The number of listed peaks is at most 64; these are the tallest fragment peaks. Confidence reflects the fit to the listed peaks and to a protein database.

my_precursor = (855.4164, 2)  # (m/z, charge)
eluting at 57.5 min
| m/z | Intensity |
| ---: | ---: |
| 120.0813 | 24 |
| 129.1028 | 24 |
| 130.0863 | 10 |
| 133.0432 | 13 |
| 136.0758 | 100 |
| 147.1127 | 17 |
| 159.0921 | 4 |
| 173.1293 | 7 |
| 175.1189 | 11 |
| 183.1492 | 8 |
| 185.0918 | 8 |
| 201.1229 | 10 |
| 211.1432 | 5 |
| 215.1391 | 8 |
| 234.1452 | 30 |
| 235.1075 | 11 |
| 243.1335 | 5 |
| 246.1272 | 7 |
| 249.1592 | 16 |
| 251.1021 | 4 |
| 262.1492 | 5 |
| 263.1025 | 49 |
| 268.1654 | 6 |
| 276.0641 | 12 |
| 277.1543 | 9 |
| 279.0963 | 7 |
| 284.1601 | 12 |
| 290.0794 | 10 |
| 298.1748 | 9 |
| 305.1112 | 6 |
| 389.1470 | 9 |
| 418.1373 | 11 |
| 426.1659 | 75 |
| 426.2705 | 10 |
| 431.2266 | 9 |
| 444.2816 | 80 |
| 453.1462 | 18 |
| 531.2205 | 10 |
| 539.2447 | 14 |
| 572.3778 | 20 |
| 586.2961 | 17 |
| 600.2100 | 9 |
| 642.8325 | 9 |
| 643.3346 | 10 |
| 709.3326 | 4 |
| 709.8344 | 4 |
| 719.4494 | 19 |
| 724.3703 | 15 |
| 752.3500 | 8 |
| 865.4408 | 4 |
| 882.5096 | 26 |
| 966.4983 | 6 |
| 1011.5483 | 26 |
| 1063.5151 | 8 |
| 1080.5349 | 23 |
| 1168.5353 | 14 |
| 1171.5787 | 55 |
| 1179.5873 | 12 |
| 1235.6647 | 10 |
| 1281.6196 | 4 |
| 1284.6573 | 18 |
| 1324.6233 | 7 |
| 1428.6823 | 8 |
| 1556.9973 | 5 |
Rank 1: FDYLC(cam)EYFKPLSK
Assignment confidence: 0.99
Molecular formula: C82H116N16O22S | Matched intensity: 76% | Bonds covered: 10 of 12 | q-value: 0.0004 | Protein: Obg-like ATPase 1 (PSYICH_LOCUS1625, A0A9P0G7E7) | Position in protein: 70-82 | Taxon: Psylliodes chrysocephalus | Observed mass: 1708.818 Da | Residues the ladder does not order: F1-D2, P10-L11
Fragment ions: 120.08: imm F | 129.10: y1-H2O | 130.09: y1-NH3 | 133.04: imm C(cam) | 136.08: imm Y | 147.11: y1 | 173.13: internal LS-CO | 183.15: internal PL-CO | 201.12: internal LS | 211.14: internal PL | 234.15: y2 | 235.11: a2 | 249.16: internal YL-CO | 251.10: internal DY-CO | 263.10: b2 | 277.15: internal YL | 279.10: internal DY | 290.08: internal C(cam)E | 298.17: internal PLS | 426.17: b3 | 426.27: y4-H2O | 444.28: y4 | 453.15: internal C(cam)EY | 539.24: b4 | 572.38: y5 | 586.30: y9^2+ | 600.21: internal C(cam)EYF | 642.83: y10^2+ | 643.33: y10^2+ isotope | 719.45: y6 | 724.37: y11^2+ | 882.51: y7 | 1011.55: y8 | 1171.58: y9 | 1284.66: y10

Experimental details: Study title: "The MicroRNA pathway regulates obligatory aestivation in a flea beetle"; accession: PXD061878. Sample: Psylliodes chrysocephalus. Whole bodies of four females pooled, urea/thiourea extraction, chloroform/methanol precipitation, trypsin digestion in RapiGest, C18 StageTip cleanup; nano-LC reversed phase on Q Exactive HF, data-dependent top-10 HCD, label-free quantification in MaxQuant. The sample: material: whole body, adult females (pool of 4). The digest was prepared with trypsin. Fragmented using HCD.